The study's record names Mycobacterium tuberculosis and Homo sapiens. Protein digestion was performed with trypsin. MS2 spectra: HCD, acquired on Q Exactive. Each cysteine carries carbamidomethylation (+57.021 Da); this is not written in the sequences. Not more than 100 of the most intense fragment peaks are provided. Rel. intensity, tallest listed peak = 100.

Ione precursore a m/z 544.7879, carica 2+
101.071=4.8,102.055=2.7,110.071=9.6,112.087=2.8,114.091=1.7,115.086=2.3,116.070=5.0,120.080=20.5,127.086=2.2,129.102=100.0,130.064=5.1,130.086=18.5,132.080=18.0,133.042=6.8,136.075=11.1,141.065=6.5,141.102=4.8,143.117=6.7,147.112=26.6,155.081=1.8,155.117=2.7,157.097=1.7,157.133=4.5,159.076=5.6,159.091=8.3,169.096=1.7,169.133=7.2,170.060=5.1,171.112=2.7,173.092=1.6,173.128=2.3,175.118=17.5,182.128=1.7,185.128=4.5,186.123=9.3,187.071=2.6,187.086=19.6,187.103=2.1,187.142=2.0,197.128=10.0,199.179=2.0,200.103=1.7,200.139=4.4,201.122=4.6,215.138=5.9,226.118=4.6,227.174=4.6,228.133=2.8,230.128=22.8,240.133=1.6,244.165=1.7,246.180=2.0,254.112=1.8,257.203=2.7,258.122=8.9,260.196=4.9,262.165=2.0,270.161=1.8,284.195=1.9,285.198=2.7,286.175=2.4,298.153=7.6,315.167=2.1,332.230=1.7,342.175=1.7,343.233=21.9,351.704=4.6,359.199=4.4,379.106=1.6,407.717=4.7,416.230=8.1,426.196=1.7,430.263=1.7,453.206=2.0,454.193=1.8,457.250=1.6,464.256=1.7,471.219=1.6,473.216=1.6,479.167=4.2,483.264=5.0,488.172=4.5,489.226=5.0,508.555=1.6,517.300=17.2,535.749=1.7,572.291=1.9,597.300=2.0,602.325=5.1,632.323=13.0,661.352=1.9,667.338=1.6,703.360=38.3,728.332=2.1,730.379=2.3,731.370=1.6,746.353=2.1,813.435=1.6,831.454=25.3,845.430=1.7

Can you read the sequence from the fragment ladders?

With a charge of 2+, the precursor at m/z 544.7879 amounts to 1087.561 Da as a neutral molecule.

Beginning at water plus a proton (19.018), read the y ions from the C-terminus:
y1 147.112: +128.094 = K
y2 246.180: +99.068 = V
y3 343.233: +97.053 = P
y4 430.263: +87.030 = S
y5 517.300: +87.037 = S
y6 632.323: +115.023 = D
y7 703.360: +71.037 = A
y8 831.454: +128.094 = K
From the last y ion up to MH+: 257.11 = tentatively A + W, or E + Q, order unknown

The b series is read from the N-terminus and starts from a proton (1.007):
b2 258.122: +257.115 = tentatively A + W, or E + Q, order unknown
b4 457.250: +199.128 = tentatively A + K, order unknown
b? 746.353: +289.103 = a stretch that the mass alone does not identify
From the final b ion to the whole peptide (MH+ minus water): 324.20 = a stretch that the mass alone does not identify

So far the sequence reads [gap 257.115]KADSSPVK, with masses in place of the unread parts.

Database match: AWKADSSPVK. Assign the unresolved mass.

Gap 257.115 -> AW (257.116)
The whole peptide comes to 1087.566 Da, against 1087.561 measured.

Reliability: 0.99
Fragment annotation:
129.102  y(1)-H2O
130.086  y(1)-NH3
147.112  y(1)
159.091  imm. W
230.128  a(2)
246.180  y(2)
258.122  b(2)
315.167  internal KAD
343.233  y(3)
407.717  y(8)-NH3 2+
416.230  y(8) 2+
430.263  y(4)
457.250  b(4)
517.300  y(5)
632.323  y(6)
703.360  y(7)
728.332  b(7)-H2O
746.353  b(7)
813.435  y(8)-H2O
831.454  y(8)